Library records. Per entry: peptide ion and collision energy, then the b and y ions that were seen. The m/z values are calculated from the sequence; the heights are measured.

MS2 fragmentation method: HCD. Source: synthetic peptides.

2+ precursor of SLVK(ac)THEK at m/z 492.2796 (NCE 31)
Mz 147.113 | h 42 | id y1+
Mz 201.123 | h 62 | id b2+
Mz 276.155 | h 11 | id y2+
Mz 342.687 | h 4 | id y5++
Mz 392.222 | h 40 | id y6++
Mz 413.214 | h 17 | id y3+
Mz 448.764 | h 11 | id y7++
Mz 514.262 | h 34 | id y4+
Mz 684.367 | h 70 | id y5+
Mz 783.436 | h 100 | id y6+

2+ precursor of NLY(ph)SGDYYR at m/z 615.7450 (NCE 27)
Mz 175.119 | h 5 | id y1+
Mz 228.134 | h 25 | id b2+
Mz 338.182 | h 7 | id y2+
Mz 471.164 | h 9 | id b3+
Mz 501.246 | h 16 | id y3+
Mz 558.196 | h 2 | id b4+
Mz 558.724 | h 25 | id y8++
Mz 673.294 | h 20 | id y5+
Mz 760.326 | h 60 | id y6+
Mz 1003.356 | h 100 | id y7+
Mz 1116.440 | h 2 | id y8+

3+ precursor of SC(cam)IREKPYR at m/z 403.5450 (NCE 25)
Mz 175.119 | h 9 | id y1+
Mz 218.121 | h 30 | id y3++
Mz 248.070 | h 25 | id b2+
Mz 259.131 | h 3 | id b4++
Mz 282.169 | h 3 | id y4++
Mz 323.652 | h 2 | id b5++
Mz 338.182 | h 8 | id y2+
Mz 387.700 | h 14 | id b6++
Mz 424.741 | h 16 | id y6++
Mz 435.235 | h 89 | id y3+
Mz 481.283 | h 100 | id y7++
Mz 517.255 | h 4 | id b4+
Mz 561.298 | h 41 | id y8++
Mz 563.330 | h 2 | id y4+
Mz 646.298 | h 8 | id b5+
Mz 692.373 | h 2 | id y5+
Mz 774.393 | h 15 | id b6+

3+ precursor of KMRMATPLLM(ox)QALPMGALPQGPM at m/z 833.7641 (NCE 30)
Mz 150.058 | h 4 | id y1+
Mz 247.111 | h 100 | id y2+
Mz 304.133 | h 49 | id y3+
Mz 432.191 | h 4 | id y4+
Mz 465.257 | h 5 | id b8++
Mz 521.799 | h 3 | id b9++
Mz 529.244 | h 98 | id y5+
Mz 595.316 | h 5 | id b10++
Mz 618.321 | h 2 | id b5+
Mz 642.328 | h 3 | id y6+
Mz 659.346 | h 9 | id b11++
Mz 694.864 | h 18 | id b12++
Mz 719.369 | h 6 | id b6+
Mz 751.406 | h 26 | id b13++
Mz 770.387 | h 3 | id y8+
Mz 799.933 | h 3 | id b14++
Mz 816.422 | h 3 | id b7+
Mz 865.453 | h 3 | id b15++
Mz 893.964 | h 8 | id b16++
Mz 929.482 | h 36 | id b17++
Mz 986.024 | h 34 | id b18++
Mz 998.480 | h 8 | id y10+
Mz 1042.590 | h 6 | id b9+
Mz 1098.580 | h 6 | id b20++
Mz 1127.091 | h 8 | id b21++
Mz 1189.625 | h 3 | id b10+
Mz 1388.721 | h 3 | id b12+
Mz 1501.805 | h 14 | id b13+

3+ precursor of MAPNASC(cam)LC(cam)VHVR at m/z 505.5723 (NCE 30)
Mz 175.119 | h 25 | id y1+
Mz 203.085 | h 28 | id b2+
Mz 206.127 | h 3 | id y3++
Mz 274.187 | h 20 | id y2+
Mz 335.676 | h 8 | id y5++
Mz 392.218 | h 3 | id y6++
Mz 411.246 | h 45 | id y3+
Mz 472.234 | h 20 | id y7++
Mz 510.315 | h 33 | id y4+
Mz 515.750 | h 40 | id y8++
Mz 551.268 | h 65 | id y9++
Mz 608.290 | h 63 | id y10++
Mz 656.816 | h 100 | id y11++
Mz 670.345 | h 58 | id y5+
Mz 692.335 | h 15 | id y12++
Mz 783.429 | h 33 | id y6+
Mz 943.460 | h 30 | id y7+
Mz 1030.492 | h 35 | id y8+
Mz 1101.529 | h 20 | id y9+
Mz 1215.572 | h 10 | id y10+

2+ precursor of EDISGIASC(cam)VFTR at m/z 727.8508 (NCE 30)
Mz 175.119 | h 5 | id y1+
Mz 245.077 | h 37 | id b2+
Mz 276.167 | h 4 | id y2+
Mz 358.161 | h 9 | id b3+
Mz 423.235 | h 9 | id y3+
Mz 445.193 | h 4 | id b4+
Mz 502.214 | h 10 | id b5+
Mz 522.303 | h 4 | id y4+
Mz 615.298 | h 4 | id b6+
Mz 682.334 | h 10 | id y5+
Mz 769.366 | h 42 | id y6+
Mz 840.403 | h 100 | id y7+
Mz 953.487 | h 18 | id y8+
Mz 1010.509 | h 42 | id y9+
Mz 1097.541 | h 61 | id y10+
Mz 1210.625 | h 4 | id y11+

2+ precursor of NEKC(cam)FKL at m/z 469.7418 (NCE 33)
Mz 132.102 | h 91 | id y1+
Mz 244.093 | h 26 | id b2+
Mz 260.197 | h 67 | id y2+
Mz 348.199 | h 20 | id y5++
Mz 372.188 | h 17 | id b3+
Mz 407.265 | h 24 | id y3+
Mz 412.720 | h 21 | id y6++
Mz 532.218 | h 35 | id b4+
Mz 567.296 | h 69 | id y4+
Mz 679.287 | h 24 | id b5+
Mz 695.391 | h 100 | id y5+
Mz 807.382 | h 21 | id b6+
Mz 824.433 | h 49 | id y6+

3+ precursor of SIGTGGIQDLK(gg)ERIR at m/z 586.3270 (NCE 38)
Mz 175.119 | h 13 | id y1+
Mz 201.123 | h 13 | id b2+
Mz 258.145 | h 3 | id b3+
Mz 288.203 | h 4 | id y2+
Mz 444.304 | h 5 | id y3+
Mz 464.788 | h 34 | id y6++
Mz 522.301 | h 5 | id y7++
Mz 573.347 | h 1 | id y4+
Mz 586.320 | h 13 | id b7+
Mz 642.873 | h 4 | id y9++
Mz 671.383 | h 9 | id y10++
Mz 699.894 | h 24 | id y11++
Mz 750.418 | h 12 | id y12++
Mz 778.929 | h 100 | id y13++
Mz 815.485 | h 1 | id y5+
Mz 928.569 | h 3 | id y6+
Mz 1043.596 | h 1 | id y7+
Mz 1171.654 | h 1 | id y8+

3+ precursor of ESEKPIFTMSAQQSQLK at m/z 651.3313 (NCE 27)
Mz 147.113 | h 17 | id y1+
Mz 217.082 | h 4 | id b2+
Mz 260.197 | h 16 | id y2+
Mz 346.124 | h 4 | id b3+
Mz 366.206 | h 11 | id y6++
Mz 401.725 | h 4 | id y7++
Mz 445.241 | h 7 | id y8++
Mz 466.740 | h 13 | id b8++
Mz 475.287 | h 36 | id y4+
Mz 510.761 | h 4 | id y9++
Mz 575.776 | h 5 | id b10++
Mz 603.346 | h 43 | id y5+
Mz 684.356 | h 11 | id b6+
Mz 731.405 | h 69 | id y6+
Mz 802.442 | h 49 | id y7+
Mz 831.425 | h 17 | id b7+
Mz 889.474 | h 100 | id y8+
Mz 932.472 | h 45 | id b8+
Mz 1020.514 | h 17 | id y9+
Mz 1063.513 | h 7 | id b9+
Mz 1121.562 | h 11 | id y10+